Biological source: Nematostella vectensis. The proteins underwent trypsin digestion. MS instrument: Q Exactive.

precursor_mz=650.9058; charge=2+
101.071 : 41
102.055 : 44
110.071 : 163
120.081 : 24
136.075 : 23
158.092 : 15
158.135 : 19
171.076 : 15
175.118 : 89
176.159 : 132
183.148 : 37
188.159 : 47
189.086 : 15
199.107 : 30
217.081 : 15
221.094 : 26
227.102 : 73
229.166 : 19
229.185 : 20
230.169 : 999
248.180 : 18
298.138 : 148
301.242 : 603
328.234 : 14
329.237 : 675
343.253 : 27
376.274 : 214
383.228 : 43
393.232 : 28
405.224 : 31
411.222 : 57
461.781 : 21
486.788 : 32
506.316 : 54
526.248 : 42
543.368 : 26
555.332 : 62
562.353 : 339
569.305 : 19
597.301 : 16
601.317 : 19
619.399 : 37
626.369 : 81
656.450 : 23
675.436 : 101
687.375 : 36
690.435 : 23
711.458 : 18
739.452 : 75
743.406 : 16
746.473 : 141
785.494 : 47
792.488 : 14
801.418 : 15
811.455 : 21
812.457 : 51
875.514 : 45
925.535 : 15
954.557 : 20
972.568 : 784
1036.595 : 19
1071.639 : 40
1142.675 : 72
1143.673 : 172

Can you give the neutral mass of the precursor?
By the relation M = (m/z − 1.00728) × 2, M is 1299.797 Da.

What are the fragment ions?
376.274: y1 +K[TMT6plex], 562.353: y2 +W, 675.436: y3 +I, 746.473: y4 +A, 875.514: y5 +E, 972.568: y6 +P, 486.788: y6²⁺, 329.237: b1 +[TMT6plex]-V, 555.332: b3 +PE, 626.369: b4 +A, 739.452: b5 +I, 925.535: b6 +W, 954.557: y6-H2O, 301.242: a1, 711.458: a5, 199.107: int. PE-CO, 227.102: int. PE, 298.138: int. PEA, 411.222: int. PEAI, 597.301: int. PEAIW, 102.055: Imm-E, 230.169: intact tag

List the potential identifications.
[TMT6plex]-VPEAIWK[TMT6plex] 99%

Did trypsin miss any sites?
Missed cleavages: none.